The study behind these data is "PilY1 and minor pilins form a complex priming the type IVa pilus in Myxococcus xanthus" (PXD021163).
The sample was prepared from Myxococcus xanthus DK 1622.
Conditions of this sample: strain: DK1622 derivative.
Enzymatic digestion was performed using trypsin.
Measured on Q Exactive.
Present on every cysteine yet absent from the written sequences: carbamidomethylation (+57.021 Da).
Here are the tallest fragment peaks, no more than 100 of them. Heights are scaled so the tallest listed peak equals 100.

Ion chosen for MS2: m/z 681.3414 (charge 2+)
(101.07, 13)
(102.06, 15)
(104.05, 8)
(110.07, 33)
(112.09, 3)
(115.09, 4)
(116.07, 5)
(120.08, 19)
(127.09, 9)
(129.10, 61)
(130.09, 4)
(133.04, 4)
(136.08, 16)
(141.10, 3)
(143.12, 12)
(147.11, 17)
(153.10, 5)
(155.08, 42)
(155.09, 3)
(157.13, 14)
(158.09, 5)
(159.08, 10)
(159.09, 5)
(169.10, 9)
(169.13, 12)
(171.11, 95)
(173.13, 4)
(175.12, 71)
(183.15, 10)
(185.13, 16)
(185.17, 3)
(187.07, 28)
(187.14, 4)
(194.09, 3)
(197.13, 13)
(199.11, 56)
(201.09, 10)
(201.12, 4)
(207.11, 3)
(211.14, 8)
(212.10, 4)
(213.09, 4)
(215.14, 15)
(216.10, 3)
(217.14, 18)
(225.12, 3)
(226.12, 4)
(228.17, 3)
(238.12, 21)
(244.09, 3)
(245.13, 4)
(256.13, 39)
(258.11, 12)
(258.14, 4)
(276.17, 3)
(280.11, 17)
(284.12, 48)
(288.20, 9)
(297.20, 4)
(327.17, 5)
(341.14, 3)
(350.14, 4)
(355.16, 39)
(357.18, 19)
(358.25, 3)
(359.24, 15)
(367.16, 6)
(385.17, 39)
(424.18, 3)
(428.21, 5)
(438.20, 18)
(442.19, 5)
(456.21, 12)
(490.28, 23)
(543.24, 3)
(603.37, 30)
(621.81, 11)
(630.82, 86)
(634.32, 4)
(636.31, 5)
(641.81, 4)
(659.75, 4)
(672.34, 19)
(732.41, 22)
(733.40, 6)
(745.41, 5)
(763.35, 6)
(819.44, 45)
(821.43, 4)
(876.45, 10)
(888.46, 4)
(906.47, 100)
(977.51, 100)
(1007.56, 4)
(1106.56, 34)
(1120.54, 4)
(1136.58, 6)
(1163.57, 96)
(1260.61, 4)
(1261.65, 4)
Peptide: TPGEASSELMAIR
Conf.: 0.99
Mods: none; Theoretical neutral mass: 1360.6657 Da; Precursor mass error: +1.9 ppm; Explained intensity: 74%; Source protein: Lipid A deacylase LpxR family protein (MXAN_3807, Q1D5T4); Location: 255-267; Observed mass: 1360.668 Da
Ion assignments: immonium E at 102.06, immonium M at 104.05, immonium R-NH3 at 112.09, int(PG-CO) at 127.09, int(PG) at 155.08, int(AI-CO) at 157.13, y1-NH3 at 158.09, int(AS) at 159.08, a2 at 171.11, y1 at 175.12, int(AI) at 185.13, int(GE) at 187.07, b2 at 199.11, int(EA) at 201.09, int(LM-CO) at 217.14, b3-H2O at 238.12, int(LM) at 245.13, b3 at 256.13, int(GEA) at 258.11, int(PGE) at 284.12, y2 at 288.20, int(PGEA) at 355.16, a4 at 357.18, y3 at 359.24, b4-H2O at 367.16, b4 at 385.17, a5 at 428.21, b5-H2O at 438.20, int(PGEAS) at 442.19, b5 at 456.21, y4 at 490.28, y5 at 603.37, y12-H2O++ at 621.81, y12++ at 630.82, p-H2O++ at 672.34, y6 at 732.41, y7 at 819.44, y8-H2O at 888.46, y8 at 906.47, y9 at 977.51, y10 at 1106.56, y11 at 1163.57